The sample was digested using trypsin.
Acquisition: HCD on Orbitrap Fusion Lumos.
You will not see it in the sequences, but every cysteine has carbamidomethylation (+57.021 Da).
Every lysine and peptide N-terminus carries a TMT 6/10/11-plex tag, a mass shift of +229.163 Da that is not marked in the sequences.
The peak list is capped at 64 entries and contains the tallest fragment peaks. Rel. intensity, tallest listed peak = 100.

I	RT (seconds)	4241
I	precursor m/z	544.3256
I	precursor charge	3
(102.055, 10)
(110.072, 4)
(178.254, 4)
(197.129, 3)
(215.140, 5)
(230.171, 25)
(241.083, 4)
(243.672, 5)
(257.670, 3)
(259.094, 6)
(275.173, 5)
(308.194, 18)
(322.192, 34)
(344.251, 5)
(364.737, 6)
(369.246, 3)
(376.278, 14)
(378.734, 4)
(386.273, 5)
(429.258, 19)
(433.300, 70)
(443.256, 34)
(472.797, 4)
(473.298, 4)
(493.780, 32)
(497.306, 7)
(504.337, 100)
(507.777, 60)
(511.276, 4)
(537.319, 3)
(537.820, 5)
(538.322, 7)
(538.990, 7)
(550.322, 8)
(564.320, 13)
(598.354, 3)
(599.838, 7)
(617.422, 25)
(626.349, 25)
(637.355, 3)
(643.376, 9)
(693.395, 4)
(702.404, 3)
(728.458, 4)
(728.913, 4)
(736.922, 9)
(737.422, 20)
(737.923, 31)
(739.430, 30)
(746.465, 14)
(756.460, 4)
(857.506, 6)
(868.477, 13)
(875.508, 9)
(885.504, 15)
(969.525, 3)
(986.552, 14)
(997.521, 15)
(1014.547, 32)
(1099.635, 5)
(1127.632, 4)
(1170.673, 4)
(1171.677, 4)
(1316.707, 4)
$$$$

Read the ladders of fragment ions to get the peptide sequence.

Given a precursor m/z of 544.3256 and a charge of 3+, the neutral mass equals 1629.955 Da.

The y-ion series, read from the C-terminus, with a start of 19.018 (water plus a proton):
y1 376.278: +357.260 = K(+229.16)
y2 433.300: +57.022 = G
y3 504.337: +71.037 = A
y4 617.422: +113.085 = L/I
y5 746.465: +129.043 = E
y6 875.508: +129.043 = E
From the last y ion to the intact peptide (MH+): 755.45 = residues left unassigned

b ions: N-terminus first, starting mass one proton (1.007):
b1 386.273: +385.266 = R with the terminal +229.16
b3 643.376: +257.103 = a gap (could be A + W, or C(+57.02) + P, or E + Q, in either order)
b4 756.460: +113.084 = L/I
b5 885.504: +129.044 = E
b6 1014.547: +129.043 = E
b7 1127.632: +113.085 = L/I
From the last b ion up to MH+ less water: 485.32 = a gap (could be K(+229.16) + Q, in either order)

That gives R<257.103>LEELAGK; these steps do not settle the rest. L = Leu or Ile.

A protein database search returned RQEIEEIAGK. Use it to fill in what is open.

QE weighs 257.101, for the gap of 257.103.
Peptide mass: 1629.946 Da (calculated).

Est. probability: 0.99
Fragment ions:
- y1, 376.278
- y2, 433.300
- y3, 504.337
- y4, 617.422
- y5, 746.465
- y6, 875.508
- b1, 386.273
- b2(2+), 257.670
- b3, 643.376
- b3(2+), 322.192
- b4, 756.460
- b4(2+), 378.734
- b5, 885.504
- b5(2+), 443.256
- b6, 1014.547
- b6(2+), 507.777
- b7, 1127.632
- b7(2+), 564.320
- b8(2+), 599.838
- y5-H2O, 728.458
- y8-H2O, 1099.635
- y8-H2O(2+), 550.322
- b2-NH3, 497.306
- b3-NH3, 626.349
- b4-NH3, 739.430
- b5-NH3, 868.477
- b6-NH3, 997.521
- a5, 857.506
- a6, 986.552
- parent-H2O(3+), 538.322
- internal EE-H2O, 241.083
- internal EE, 259.094
- imm. E, 102.055
- whole tag, 230.171